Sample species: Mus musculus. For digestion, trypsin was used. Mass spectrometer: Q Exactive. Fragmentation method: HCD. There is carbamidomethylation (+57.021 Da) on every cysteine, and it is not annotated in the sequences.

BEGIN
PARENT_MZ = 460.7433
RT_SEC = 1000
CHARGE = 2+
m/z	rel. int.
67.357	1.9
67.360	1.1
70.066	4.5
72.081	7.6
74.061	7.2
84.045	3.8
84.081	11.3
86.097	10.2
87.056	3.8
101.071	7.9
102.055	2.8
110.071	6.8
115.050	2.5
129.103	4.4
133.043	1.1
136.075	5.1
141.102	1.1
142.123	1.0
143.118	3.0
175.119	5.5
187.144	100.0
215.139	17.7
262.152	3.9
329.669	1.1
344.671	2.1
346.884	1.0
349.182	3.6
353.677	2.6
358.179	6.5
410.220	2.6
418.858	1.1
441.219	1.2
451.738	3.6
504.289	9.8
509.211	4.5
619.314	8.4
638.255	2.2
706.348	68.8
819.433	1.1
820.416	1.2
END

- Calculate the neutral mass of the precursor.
  The expression (m/z − 1.00728) × 2 evaluates to 919.472 Da.

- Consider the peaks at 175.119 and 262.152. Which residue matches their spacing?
  The interval measures 87.033 and matches serine (S), residue mass 87.032.

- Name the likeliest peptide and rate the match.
  TLSDK[+114.0429]SR (0.99)

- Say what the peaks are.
  a1 at 74.061 | Imm-L/I at 86.097 | y1 at 175.119 | a2 at 187.144 | b2 at 215.139 | y2 at 262.152 | y5-H2O^2+ at 344.671 | y5^2+ at 353.677 | y6^2+ at 410.220 | precursor-H2O^2+ at 451.738 | y3 at 504.289 | y4 at 619.314 | y5 at 706.348 | y6 at 819.433

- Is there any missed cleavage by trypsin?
  Zero missed sites.

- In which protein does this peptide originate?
  Dysbindin (Dtnbp1, Q91WZ8), residues 22 to 28.

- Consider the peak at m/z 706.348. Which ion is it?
  The peak at m/z 706.348 is assigned to y5, which represents the last 5 residues (SDKSR), charge 1+.